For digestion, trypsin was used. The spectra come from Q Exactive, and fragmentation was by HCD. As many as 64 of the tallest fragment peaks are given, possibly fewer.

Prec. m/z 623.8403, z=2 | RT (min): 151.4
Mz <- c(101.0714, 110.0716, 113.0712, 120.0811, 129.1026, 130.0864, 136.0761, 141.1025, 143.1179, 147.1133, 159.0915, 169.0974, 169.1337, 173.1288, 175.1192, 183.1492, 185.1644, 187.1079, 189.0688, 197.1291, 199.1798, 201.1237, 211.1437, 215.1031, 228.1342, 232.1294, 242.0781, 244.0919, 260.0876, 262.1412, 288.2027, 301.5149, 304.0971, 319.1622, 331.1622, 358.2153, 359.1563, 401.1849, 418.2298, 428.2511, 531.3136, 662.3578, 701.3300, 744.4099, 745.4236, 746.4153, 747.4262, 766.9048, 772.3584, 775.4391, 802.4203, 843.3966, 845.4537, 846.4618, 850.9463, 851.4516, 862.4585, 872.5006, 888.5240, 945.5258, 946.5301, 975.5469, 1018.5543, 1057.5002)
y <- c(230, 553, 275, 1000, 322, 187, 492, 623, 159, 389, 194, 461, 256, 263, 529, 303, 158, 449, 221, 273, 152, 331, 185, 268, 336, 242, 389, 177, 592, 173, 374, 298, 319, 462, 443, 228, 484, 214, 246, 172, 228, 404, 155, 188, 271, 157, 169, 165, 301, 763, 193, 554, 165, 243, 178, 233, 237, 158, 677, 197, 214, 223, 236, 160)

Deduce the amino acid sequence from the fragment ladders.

The precursor, m/z 623.8403 with charge state 2+, has neutral mass 1245.666 Da.

We read the y series from the C-terminus, starting from water plus a proton (19.018):
y1 147.1133: +128.0955 = K
y2 262.1412: +115.0279 = a mass that would fit D
y3 319.1622: +57.0210 = G
y4 418.2298: +99.0676 = V
y5 531.3136: +113.0838 = L/I
y6 662.3578: +131.0442 = M
y7 775.4391: +113.0813 = L/I
y8 888.5240: +113.0849 = L/I
From the final y ion to the whole peptide (MH+): 358.15 = residues not identified by this step

We read the b series from the N-terminus, starting from a proton (1.007):
b ion 260.0876: +259.0803 = a gap that may be C(+57.02) + V, or M + Q (this step gives no order)
b ion 359.1563: +99.0687 = V

That gives {259.0803}VLLMLVG{115.0279}K; these steps do not settle the rest. Each L may be isoleucine.

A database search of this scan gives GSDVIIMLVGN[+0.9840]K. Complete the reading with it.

The gap of 259.0803 is GSD, calculated 259.080.
The gap of 115.0279 is N[+0.9840], calculated 115.027.
Peptide mass: 1245.664 Da (calculated).

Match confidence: very high
Peak assignments: y1 = 147.1133, y2 = 262.1412, y3 = 319.1622, y4 = 418.2298, y5 = 531.3136, y6 = 662.3578, y7 = 775.4391, y8 = 888.5240, b3 = 260.0876, b4 = 359.1563, y1-H2O = 129.1026, y1-NH3 = 130.0864, b3-H2O = 242.0781, a4 = 331.1622, int. IIM = 358.2153